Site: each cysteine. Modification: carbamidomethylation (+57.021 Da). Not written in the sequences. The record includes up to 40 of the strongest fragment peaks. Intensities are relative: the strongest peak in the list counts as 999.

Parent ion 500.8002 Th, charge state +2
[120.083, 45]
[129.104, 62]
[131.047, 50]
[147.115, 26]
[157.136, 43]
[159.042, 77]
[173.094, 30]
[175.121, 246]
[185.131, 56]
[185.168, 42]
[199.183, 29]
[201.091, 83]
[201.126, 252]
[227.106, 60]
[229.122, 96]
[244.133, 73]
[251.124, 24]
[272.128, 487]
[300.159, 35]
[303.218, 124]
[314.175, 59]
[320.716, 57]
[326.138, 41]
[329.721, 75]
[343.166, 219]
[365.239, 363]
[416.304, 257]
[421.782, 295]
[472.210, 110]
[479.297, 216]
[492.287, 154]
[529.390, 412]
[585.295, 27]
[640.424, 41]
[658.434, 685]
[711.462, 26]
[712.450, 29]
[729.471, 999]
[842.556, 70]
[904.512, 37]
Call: (carb)-DIAEILKR
Probability: 85%
Alternatives: anything else, probability 15%
Theoretical neutral mass: 999.5713 Da; Precursor mass error: +14.5 ppm; Organism: Carnobacterium divergens; Measured neutral mass: 999.586 Da
Interpreted peaks: 729.471 (y6); 658.434 (y5); 272.128 (b2); 529.390 (y4); 365.239 (y6 2+); 421.782 (y7 2+); 416.304 (y3); 175.121 (y1); 343.166 (b3); 492.287 (prec-NH3 2+); 303.218 (y2); 472.210 (b4); 201.091 (int. AE); 159.042 (b1); 329.721 (y5 2+); 244.133 (a2); 842.556 (y7); 314.175 (int. IAE); 320.716 (y5-H2O 2+); 185.131 (int. IA); 131.047 (a1); 157.136 (int. IA-CO); 640.424 (y5-H2O); 173.094 (int. AE-CO); 712.450 (y6-NH3); 585.295 (b5); 711.462 (y6-H2O)

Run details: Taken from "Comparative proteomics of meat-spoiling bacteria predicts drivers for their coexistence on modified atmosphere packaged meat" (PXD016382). Enzymatic digestion was performed using trypsin. The mass spectrometer used was Q Exactive HF-X, with HCD as the fragmentation method.